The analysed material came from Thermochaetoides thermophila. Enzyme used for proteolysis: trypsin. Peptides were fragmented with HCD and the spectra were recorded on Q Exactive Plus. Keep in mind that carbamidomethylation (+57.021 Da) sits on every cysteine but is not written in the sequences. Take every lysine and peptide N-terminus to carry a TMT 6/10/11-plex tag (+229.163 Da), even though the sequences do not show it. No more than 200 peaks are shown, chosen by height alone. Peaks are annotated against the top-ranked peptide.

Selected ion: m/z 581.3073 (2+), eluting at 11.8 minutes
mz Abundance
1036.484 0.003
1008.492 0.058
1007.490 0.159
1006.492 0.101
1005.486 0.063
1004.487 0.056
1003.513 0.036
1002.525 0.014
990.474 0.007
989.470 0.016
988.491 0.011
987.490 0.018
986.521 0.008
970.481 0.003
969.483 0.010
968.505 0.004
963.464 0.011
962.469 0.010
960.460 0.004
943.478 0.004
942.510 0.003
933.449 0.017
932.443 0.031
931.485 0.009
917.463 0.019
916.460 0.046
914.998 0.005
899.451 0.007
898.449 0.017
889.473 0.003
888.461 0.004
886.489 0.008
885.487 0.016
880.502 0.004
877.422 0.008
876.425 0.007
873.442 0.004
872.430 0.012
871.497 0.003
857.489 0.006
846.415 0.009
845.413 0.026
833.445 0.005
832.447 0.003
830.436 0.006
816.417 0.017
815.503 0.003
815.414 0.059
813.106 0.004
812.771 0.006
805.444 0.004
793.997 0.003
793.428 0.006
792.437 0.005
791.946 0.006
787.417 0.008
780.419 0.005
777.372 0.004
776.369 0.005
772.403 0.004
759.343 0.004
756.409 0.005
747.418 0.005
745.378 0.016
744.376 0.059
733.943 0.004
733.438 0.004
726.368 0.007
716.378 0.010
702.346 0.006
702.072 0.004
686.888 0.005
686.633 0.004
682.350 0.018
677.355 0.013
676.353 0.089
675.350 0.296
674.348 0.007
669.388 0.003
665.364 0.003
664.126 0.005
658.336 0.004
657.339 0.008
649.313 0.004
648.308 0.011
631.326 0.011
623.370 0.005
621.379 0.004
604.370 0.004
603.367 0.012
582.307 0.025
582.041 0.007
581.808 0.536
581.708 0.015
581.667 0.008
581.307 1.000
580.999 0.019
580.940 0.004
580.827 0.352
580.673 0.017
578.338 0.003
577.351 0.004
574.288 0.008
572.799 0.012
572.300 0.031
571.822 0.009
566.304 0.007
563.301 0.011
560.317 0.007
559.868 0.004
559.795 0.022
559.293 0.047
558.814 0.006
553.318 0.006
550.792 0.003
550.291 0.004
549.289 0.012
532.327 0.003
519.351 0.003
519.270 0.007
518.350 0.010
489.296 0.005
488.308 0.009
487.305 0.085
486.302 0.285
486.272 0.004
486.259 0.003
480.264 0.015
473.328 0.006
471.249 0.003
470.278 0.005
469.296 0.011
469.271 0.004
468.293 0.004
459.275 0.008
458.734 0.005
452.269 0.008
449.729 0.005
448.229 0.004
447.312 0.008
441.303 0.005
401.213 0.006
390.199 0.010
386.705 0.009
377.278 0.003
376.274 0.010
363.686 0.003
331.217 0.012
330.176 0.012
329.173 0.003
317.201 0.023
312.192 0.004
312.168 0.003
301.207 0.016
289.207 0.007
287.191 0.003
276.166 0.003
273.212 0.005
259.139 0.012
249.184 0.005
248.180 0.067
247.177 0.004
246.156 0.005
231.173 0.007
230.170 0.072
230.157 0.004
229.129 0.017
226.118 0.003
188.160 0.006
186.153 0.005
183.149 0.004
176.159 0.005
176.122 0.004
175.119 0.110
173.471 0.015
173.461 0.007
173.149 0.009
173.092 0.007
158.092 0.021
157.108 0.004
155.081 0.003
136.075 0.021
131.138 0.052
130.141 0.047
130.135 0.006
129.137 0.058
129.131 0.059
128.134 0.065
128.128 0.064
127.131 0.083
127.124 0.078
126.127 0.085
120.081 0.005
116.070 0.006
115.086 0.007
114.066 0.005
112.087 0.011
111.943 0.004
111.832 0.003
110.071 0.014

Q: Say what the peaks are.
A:
112.087: imm R-NH3
126.127: reporter
127.124: reporter
127.131: reporter
128.128: reporter
128.134: reporter
129.131: reporter
129.137: reporter
130.135: reporter
130.141: reporter
131.138: reporter
136.075: imm Y
157.108: y1-H2O
158.092: y1-NH3
175.119: y1
176.122: y1 M+1
229.129: y2-NH3
230.170: cleaved tag
231.173: cleaved tag M+1
246.156: y2
289.207: a1
317.201: b1
330.176: y3-NH3
401.213: y4-NH3
452.269: a2
480.264: b2
553.318: a3
563.301: b3-H2O
572.300: p-H2O(2+)
572.799: p-H2O(2+) M+1
581.307: p(2+)
581.808: p(2+) M+1
582.307: p(2+) M+2
682.350: y6
716.378: a4
726.368: b4-H2O
744.376: b4
745.378: b4 M+1
787.417: a5
815.414: b5
816.417: b5 M+1
845.413: y7
846.415: y7 M+1
888.461: a6
898.449: b6-H2O
899.451: b6-H2O M+1
916.460: b6
917.463: b6 M+1
969.483: b7-H2O
970.481: b7-H2O M+1
987.490: b7
988.491: b7 M+1

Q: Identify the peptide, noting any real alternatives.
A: SYTYATAR
Conf.: confident, 99%
Other possibilities: none close
Apparently also in the isolation window: TQTDPLTR (2+), giving y2 276.166, b2 459.275, y4 486.302, b4 675.350, b5 772.403, y7 830.436, b6 885.487